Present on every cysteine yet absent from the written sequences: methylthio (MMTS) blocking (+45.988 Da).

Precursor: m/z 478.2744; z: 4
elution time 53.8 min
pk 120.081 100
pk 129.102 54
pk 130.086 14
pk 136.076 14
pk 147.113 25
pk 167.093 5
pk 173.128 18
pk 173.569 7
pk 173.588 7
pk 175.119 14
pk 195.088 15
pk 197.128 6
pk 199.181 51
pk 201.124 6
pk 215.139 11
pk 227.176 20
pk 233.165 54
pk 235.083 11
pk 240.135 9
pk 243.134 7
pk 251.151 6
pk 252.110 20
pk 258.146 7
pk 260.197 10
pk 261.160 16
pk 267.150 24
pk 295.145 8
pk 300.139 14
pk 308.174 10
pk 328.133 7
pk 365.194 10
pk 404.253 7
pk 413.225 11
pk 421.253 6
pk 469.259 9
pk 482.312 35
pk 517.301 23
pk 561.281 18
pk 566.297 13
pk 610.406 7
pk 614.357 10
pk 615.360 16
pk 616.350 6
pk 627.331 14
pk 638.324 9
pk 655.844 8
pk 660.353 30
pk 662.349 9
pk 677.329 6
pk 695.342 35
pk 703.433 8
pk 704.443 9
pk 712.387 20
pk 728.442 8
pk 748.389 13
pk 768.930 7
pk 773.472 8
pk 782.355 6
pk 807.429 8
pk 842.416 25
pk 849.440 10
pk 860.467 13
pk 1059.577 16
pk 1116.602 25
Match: LLFILGHGPLTSEQKEK - confident, 99%
PTMs: none
Theoretical neutral mass: 1909.0673 Da
Precursor mass error: +0.6 ppm
Intensity explained: 42%
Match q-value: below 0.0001
Species: Mus musculus
Observed mass: 1909.068 Da
Annotation: 120.081 -> immonium F | 129.102 -> y1-H2O | 130.086 -> y1-NH3 | 147.113 -> y1 | 199.181 -> a2 | 227.176 -> b2 | 252.110 -> internal-GHG | 258.146 -> y2-H2O | 308.174 -> internal-LGH | 365.194 -> internal-LGHG | 404.253 -> y3 | 627.331 -> y11^2+ | 655.844 -> y12^2+ | 712.387 -> y13^2+ | 748.389 -> y6 | 768.930 -> y14^2+ | 849.440 -> y7 | 1059.577 -> y9 | 1116.602 -> y10

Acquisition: Taxonomy: Mus musculus. Experimental condition: material: lacrimal gland; strain: NOR/LtJ (NOD-derived); health: Sjögren's disease model (dry eye); time: 38 weeks of age; extract: urea lysate, S-Trap tryptic digest. Protein cleavage by trypsin. Setup: Orbitrap Fusion ETD, HCD.